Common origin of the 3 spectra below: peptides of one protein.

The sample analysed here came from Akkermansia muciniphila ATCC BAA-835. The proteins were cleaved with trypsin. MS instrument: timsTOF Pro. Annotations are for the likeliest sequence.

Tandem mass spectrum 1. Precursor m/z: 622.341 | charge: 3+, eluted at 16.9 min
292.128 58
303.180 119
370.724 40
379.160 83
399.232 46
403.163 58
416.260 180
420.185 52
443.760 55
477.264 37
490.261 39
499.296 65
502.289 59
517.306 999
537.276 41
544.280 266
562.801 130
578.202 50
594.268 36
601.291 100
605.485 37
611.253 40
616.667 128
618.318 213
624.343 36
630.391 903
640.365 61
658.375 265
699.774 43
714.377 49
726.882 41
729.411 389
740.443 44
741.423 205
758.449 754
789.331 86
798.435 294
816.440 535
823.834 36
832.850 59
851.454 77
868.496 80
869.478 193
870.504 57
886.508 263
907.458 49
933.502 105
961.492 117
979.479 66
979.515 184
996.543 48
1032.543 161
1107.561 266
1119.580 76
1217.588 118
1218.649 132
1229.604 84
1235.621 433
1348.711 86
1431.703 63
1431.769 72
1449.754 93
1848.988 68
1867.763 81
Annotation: 303.18 y2 +QR | 416.26 y3 +L | 517.31 y4 +T | 630.39 y5 +L | 758.45 y6 +Q | 886.51 y7 +Q | 443.76 y7^2 | 658.38 b6 | 729.41 b7 +A | 816.44 b8 +S | 979.52 b9 +Y | 490.26 b9^2 | 1107.56 b10 +Q | 1235.62 b11 +Q | 618.32 b11^2 | 1348.71 b12 +L | 1449.75 b13 +T | 399.23 y3-17 | 499.30 y4-18 | 740.44 y6-18 | 741.42 y6-17 | 370.72 y6-18^2 | 868.50 y7-18 | 869.48 y7-17 | 1032.54 y8-17 | 1119.58 y9-17 | 640.37 b6-18 | 798.44 b8-18 | 961.49 b9-18 | 1431.77 b13-18 | 616.67 parent-17^3 | 292.13 internal YQ | 379.16 internal SYQ | 420.19 internal YQQ
Likeliest peptide: KLDSTLASYQQLTLQR
Est. probability: 0.99

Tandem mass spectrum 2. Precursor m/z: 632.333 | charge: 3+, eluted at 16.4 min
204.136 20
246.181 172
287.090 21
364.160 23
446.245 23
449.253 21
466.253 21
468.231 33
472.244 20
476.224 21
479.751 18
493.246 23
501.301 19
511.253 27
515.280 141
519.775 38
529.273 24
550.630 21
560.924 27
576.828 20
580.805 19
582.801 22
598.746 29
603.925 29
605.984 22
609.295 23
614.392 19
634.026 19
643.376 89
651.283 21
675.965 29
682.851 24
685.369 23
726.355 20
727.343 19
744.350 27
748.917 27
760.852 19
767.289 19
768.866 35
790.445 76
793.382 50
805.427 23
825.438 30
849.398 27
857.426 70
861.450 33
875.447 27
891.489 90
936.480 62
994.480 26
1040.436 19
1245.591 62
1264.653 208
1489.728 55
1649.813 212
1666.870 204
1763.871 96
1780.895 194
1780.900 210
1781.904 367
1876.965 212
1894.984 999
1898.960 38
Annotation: 246.18 y2 +VK | 515.28 y5 +PGD | 643.38 y6 +K | 790.45 y7 +F | 891.49 y8 +T | 446.25 y8^2 | 519.78 y9^2 +F | 805.43 y14^2 | 1666.87 y15 +G | 1781.90 y16 +D | 744.35 b7 | 857.43 b8 +L | 1649.81 b15 | 825.44 y15-17^2 | 1763.87 y16-18 | 511.25 b5-17 | 364.16 b7-17^2 | 1894.98 parent
Likeliest peptide: IDGNKESLFTFKPGDVK
Est. probability: 0.99

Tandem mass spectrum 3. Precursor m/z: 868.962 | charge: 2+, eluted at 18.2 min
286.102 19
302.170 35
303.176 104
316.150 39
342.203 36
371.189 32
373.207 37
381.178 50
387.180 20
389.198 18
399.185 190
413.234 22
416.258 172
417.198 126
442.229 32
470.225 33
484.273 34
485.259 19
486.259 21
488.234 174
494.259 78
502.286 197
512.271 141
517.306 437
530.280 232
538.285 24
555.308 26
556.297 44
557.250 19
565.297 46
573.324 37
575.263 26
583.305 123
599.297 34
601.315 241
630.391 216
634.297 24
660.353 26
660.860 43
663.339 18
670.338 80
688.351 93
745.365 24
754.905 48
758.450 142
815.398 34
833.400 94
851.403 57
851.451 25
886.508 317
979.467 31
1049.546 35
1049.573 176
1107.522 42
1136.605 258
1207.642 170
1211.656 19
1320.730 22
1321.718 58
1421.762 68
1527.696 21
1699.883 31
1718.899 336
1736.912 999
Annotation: 303.18 y2 +QR | 416.26 y3 +L | 517.31 y4 +T | 630.39 y5 +L | 758.45 y6 +Q | 886.51 y7 +Q | 1049.57 y8 +Y | 1136.61 y9 +S | 1207.64 y10 +A | 1320.73 y11 +L | 660.86 y11^2 | 1421.76 y12 +T | 754.91 y13^2 +S | 316.15 b3 +LDS | 417.20 b4 +T | 530.28 b5 +L | 601.32 b6 +A | 688.35 b7 +S | 851.40 b8 +Y | 979.47 b9 +Q | 1107.52 b10 +Q | 399.19 b4-18 | 512.27 b5-18 | 583.31 b6-18 | 670.34 b7-18 | 833.40 b8-18 | 502.29 a5 | 573.32 a6 | 660.35 a7 | 1736.91 parent | 302.17 internal STL | 373.21 internal STLA
Likeliest peptide: LDSTLASYQQLTLQR
Est. probability: 0.99

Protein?
Cell division protein FtsA (Amuc_1101, B2UR42).

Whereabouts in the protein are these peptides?
KLDSTLASYQQLTLQR (414-429), LDSTLASYQQLTLQR (415-429), IDGNKESLFTFKPGDVK (536-552).

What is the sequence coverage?
Coverage: 33 of 594 residues, 6%.